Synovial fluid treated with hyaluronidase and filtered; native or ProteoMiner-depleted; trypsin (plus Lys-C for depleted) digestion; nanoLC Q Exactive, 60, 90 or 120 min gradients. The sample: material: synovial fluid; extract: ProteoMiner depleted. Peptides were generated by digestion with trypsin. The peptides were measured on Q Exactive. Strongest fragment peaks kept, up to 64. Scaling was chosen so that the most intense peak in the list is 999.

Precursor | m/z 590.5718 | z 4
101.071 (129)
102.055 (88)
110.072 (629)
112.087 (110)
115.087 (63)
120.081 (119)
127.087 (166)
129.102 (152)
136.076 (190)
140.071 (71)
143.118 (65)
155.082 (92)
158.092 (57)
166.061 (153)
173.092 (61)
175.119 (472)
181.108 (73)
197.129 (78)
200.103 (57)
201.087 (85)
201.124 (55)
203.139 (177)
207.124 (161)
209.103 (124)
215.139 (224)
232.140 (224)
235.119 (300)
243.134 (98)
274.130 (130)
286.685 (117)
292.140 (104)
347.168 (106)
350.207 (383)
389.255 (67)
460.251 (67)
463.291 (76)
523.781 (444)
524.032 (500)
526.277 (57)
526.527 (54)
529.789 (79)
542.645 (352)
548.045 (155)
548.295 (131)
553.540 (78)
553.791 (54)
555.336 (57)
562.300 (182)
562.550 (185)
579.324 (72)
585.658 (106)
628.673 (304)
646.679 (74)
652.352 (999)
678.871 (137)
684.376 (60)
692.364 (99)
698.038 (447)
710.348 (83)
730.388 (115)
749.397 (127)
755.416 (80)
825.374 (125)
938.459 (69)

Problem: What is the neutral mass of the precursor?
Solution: A neutral mass of 2358.258 Da follows from (m/z − 1.00728) × 4.

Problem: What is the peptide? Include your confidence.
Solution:
- LGPHAEELRAQVSAQAEQLRR	confident

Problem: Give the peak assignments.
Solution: 101.071 is immonium Q, 102.055 is immonium E, 110.072 is immonium H, 112.087 is immonium R-NH3, 127.087 is int GP-CO, 143.118 is a2, 155.082 is int GP, 158.092 is y1-NH3, 173.092 is int AE-CO, 175.119 is y1, 181.108 is int HA-CO, 200.103 is int AQ, 201.087 is int AE, 207.124 is int PH-CO, 209.103 is int HA, 235.119 is int PH, 286.685 is y4++, 292.140 is int GPH, 523.781 is y18++++, 524.032 is y18++++ isotope, 529.789 is y9++, 542.645 is y14+++, 548.045 is y19++++, 548.295 is y19++++ isotope, 555.336 is y4-NH3, 562.300 is y20++++, 562.550 is y20++++ isotope, 579.324 is y10++, 585.658 is y15+++, 628.673 is y16+++, 652.352 is y17+++, 678.871 is y12++, 684.376 is y5-NH3, 698.038 is y18+++, 730.388 is b14++, 749.397 is y20+++, 755.416 is y6-NH3
Probable second peptide in the scan: ELLDSYIDGR [z=2] - 232.140 is y2, 243.134 is b2, 347.168 is y3, 460.251 is y4, 710.348 is y6, 825.374 is y7, 938.459 is y8